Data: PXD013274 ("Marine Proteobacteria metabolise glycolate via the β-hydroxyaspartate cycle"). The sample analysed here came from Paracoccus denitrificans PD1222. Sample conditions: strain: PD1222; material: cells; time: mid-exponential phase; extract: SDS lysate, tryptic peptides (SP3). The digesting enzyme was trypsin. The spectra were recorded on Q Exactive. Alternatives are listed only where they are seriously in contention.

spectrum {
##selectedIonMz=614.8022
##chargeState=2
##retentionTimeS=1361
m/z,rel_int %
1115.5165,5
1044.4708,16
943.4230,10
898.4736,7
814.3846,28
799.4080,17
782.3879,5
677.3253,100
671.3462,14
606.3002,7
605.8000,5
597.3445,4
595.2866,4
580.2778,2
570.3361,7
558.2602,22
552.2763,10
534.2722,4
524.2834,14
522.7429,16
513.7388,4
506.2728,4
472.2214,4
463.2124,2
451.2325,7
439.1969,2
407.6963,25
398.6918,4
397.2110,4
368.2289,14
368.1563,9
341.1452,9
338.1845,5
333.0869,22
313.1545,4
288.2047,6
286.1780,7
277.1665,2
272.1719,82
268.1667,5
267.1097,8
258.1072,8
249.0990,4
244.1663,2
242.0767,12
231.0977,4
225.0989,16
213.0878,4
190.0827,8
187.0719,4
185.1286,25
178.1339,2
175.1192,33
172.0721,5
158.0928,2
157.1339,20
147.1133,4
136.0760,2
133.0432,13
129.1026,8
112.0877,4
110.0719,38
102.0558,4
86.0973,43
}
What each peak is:
* 175.1192 = y1
* 451.2325 = y3
* 580.2778 = y4
* 677.3253 = y5
* 814.3846 = y6
* 407.6963 = y6^2
* 943.4230 = y7
* 472.2214 = y7^2
* 1044.4708 = y8
* 522.7429 = y8^2
* 1115.5165 = y9
* 558.2602 = y9^2
* 185.1286 = b2
* 286.1780 = b3
* 552.2763 = b5
* 158.0928 = y1-NH3
* 398.6918 = y6-H2O^2
* 463.2124 = y7-H2O^2
* 513.7388 = y8-H2O^2
* 268.1667 = b3-H2O
* 397.2110 = b4-H2O
* 534.2722 = b5-H2O
* 157.1339 = a2
* 524.2834 = a5
* 605.8000 = parent-H2O^2
* 606.3002 = parent-NH3^2
* 213.0878 = int TE-H2O
* 231.0977 = int TE
* 249.0990 = int EH-H2O
* 267.1097 = int EH
* 368.1563 = int TEH
* 439.1969 = int ATEH
* 86.0973 = imm. L/I
* 102.0558 = imm. E
* 110.0719 = imm. H
* 112.0877 = imm. R-NH3
Leading candidate: IATEHPEFER, probability 0.99
Modified residues: none
Molecular formula: C54H81N15O18
Error: +1.2 ppm
Matched intensity: 63%
Backbone bonds with an ion: 8 of 9
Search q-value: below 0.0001
Source protein: RNA pyrophosphohydrolase (rppH, A1B502)
Protein's organism: Paracoccus denitrificans
Stretches of unproven order: F8-E9
Probably co-isolated: DGC[Carbamidomethyl]VQGNLDPR, charge 2, m/z 615.78; its peaks: y2 272.1719, b3 333.0869, y6 671.3462, y7 799.4080, y8 898.4736